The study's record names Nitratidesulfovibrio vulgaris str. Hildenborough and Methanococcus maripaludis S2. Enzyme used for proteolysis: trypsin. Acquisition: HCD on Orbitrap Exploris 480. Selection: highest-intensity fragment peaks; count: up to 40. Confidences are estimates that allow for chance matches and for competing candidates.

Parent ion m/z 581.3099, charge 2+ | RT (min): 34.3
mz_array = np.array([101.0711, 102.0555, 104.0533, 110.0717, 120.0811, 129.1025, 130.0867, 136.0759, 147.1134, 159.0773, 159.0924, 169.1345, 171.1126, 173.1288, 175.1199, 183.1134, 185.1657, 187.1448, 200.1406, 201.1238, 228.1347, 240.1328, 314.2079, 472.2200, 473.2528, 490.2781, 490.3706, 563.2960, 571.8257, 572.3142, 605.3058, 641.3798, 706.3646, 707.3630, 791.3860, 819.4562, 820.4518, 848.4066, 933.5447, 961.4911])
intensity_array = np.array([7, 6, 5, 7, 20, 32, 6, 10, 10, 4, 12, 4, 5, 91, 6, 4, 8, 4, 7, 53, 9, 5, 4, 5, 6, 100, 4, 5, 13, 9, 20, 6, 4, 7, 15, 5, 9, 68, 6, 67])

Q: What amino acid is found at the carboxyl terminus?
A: R, that is, arginine.

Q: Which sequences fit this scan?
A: TVLGWDPAFR (confidence 99%)

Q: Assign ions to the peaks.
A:
* 120.0811 = immonium F
* 159.0924 = immonium W
* 171.1126 = LG internal
* 173.1288 = a2
* 175.1199 = y1
* 183.1134 = b2-H2O
* 201.1238 = b2
* 314.2079 = b3
* 472.2200 = LGWD internal
* 473.2528 = y4-NH3
* 490.2781 = y4
* 605.3058 = y5
* 791.3860 = y6
* 848.4066 = y7
* 961.4911 = y8

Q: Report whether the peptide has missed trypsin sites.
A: Missed sites: 0.

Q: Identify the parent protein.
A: RNA binding S1 (MMP1127, Q6LY64, Methanococcus maripaludis), residues 314 to 323.